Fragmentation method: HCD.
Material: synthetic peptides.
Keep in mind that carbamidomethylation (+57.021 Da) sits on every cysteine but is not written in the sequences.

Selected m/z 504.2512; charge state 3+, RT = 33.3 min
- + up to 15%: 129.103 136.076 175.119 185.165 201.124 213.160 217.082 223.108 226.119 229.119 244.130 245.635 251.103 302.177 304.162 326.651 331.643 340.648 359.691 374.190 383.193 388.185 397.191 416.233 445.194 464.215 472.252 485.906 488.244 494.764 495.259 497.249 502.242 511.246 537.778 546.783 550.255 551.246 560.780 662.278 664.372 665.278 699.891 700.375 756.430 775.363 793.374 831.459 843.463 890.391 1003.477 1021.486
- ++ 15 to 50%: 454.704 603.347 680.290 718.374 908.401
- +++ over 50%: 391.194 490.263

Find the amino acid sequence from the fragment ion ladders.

Taking the precursor at m/z 504.2512 with its charge of 3+, we get a neutral mass of 1509.732 Da.

y ions read from the C-terminal end; the starting point is water plus a proton (19.018):
y1 175.119: +156.101 = R
y2 304.162: +129.043 = E
y3 391.194: +87.032 = S
y4 490.263: +99.069 = V
y5 603.347: +113.084 = L/I
y6 718.374: +115.027 = D
y7 831.459: +113.085 = L/I
Final y -> MH+: 679.28 = a stretch of undetermined residues

b series from the N-terminal end, starting value H+ (1.007):
b2 244.130: +243.123 = a gap consistent with D + K, or R + S
b4 464.215: +220.085 = a gap consistent with G + Y
b5 551.246: +87.031 = S
b6 680.290: +129.044 = E
b7 793.374: +113.084 = L/I
b8 908.401: +115.027 = D
b9 1021.486: +113.085 = L/I

So far the sequence reads [gap 243.123][gap 220.085]SELDLVSER, with masses in place of the unread parts. I and L are not distinguished.

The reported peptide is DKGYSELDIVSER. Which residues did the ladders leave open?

DK accounts for the 243.123 gap (calc. 243.122).
GY accounts for the 220.085 gap (calc. 220.085).
The whole peptide comes to 1509.731 Da, against 1509.732 measured.

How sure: 0.99
Explained peaks:
- y1, 175.119
- y2, 304.162
- y3, 391.194
- y4, 490.263
- y4^2, 245.635
- y5, 603.347
- y5^2, 302.177
- y6, 718.374
- y6^2, 359.691
- y7, 831.459
- y7^2, 416.233
- b2, 244.130
- b4, 464.215
- b5, 551.246
- b6, 680.290
- b6^2, 340.648
- b7, 793.374
- b7^2, 397.191
- b8, 908.401
- b8^2, 454.704
- b9, 1021.486
- b9^2, 511.246
- b10^2, 560.780
- y4-H2O, 472.252
- b2-H2O, 226.119
- b6-H2O, 662.278
- b6-H2O^2, 331.643
- b7-H2O, 775.363
- b7-H2O^2, 388.185
- b8-H2O, 890.391
- b9-H2O, 1003.477
- b9-H2O^2, 502.242
- internal-IV-CO, 185.165
- internal-LD-CO, 201.124
- internal-IV, 213.160
- internal-SE, 217.082
- internal-YS-CO, 223.108
- internal-LD, 229.119
- internal-YS, 251.103
- internal-SELD, 445.194
- Imm-Y, 136.076